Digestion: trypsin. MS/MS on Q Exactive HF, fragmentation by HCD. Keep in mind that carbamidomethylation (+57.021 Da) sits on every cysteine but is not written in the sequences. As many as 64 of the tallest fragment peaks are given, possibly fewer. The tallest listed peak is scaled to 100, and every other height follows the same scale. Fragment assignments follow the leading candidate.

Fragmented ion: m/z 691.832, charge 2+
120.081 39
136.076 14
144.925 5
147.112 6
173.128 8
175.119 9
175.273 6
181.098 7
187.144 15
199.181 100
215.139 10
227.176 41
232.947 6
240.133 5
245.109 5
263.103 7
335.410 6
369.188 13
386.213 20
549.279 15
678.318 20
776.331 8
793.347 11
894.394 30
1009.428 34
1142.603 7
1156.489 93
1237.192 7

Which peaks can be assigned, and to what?
120.081: imm F
136.076: imm Y
175.119: y1
199.181: a2
227.176: b2
263.103: FD internal
369.188: y3-NH3
386.213: y3
549.279: y4
678.318: y5
776.331: y6-NH3
793.347: y6
894.394: y7
1009.428: y8
1156.489: y9

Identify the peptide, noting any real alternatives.
IIFDTDEYPNR
Conf.: 0.99

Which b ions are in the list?
b2.

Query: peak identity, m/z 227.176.
The peak at m/z 227.176 is assigned to b2, which represents the first 2 residues (II), charge 1+.

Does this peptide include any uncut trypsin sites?
None.